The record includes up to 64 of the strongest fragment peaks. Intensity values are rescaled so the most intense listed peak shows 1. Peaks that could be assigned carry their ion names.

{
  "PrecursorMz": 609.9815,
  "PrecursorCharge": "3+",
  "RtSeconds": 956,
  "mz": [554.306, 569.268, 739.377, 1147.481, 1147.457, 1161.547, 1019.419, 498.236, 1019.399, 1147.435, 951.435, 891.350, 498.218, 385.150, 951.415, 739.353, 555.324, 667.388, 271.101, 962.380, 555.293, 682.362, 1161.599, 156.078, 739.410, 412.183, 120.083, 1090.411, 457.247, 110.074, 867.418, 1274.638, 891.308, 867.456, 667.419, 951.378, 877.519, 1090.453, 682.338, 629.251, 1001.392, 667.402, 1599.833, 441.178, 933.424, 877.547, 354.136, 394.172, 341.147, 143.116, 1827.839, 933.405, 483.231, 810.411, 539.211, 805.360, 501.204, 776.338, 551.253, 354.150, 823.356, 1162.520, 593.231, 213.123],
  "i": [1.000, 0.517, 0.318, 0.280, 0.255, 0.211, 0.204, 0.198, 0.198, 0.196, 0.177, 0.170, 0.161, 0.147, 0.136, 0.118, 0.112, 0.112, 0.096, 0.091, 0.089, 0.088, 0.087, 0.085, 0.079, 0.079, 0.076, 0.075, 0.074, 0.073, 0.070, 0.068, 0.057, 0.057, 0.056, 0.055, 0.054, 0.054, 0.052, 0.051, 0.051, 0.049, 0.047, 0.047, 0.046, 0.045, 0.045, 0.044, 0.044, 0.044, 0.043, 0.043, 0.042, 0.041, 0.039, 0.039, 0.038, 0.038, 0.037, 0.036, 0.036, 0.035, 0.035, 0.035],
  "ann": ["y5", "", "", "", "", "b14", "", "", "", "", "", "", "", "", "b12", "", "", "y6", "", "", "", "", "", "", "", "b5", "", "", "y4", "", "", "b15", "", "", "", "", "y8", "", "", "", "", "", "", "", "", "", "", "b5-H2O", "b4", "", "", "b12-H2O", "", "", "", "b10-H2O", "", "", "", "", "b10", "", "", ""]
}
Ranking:
1. AGPDAAGPDAAGPLLPGRPQ, probability 90%
Chemical formula: C79H126N24O26 | Calculated monoisotopic mass: 1826.9275 Da | Mass error: -2.6 ppm | Intensity explained: 27% | Backbone bonds with an ion: 7 of 19 | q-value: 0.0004 | From protein: Carboxypeptidase D (CPD, O75976) | Residues: 112-131 | Measured neutral mass: 1826.923 Da | Residues whose order the peaks leave open: A1-D4, A6-A10, A11-G12, P13-L14, G17-Q20

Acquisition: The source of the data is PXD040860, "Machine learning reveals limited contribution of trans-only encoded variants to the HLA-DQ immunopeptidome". organism=Homo sapiens. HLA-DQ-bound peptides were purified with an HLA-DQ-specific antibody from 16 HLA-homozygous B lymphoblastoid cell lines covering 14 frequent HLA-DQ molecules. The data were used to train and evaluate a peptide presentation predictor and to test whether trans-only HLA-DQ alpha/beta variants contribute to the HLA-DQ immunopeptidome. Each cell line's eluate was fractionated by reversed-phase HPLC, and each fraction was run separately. Sample conditions: run type: fraction series; strain: IHW09090; material: HLA-homozygous B lymphoblastoid cells; medium: RPMI with 15% fetal bovine serum and sodium pyruvate; extract: HLA-DQ-bound peptides (SPVL3 antibody affinity eluate); fraction: RP-HPLC fraction 20. The experiment did not involve protease digestion of the sample. MS/MS acquired on TripleTOF 5600.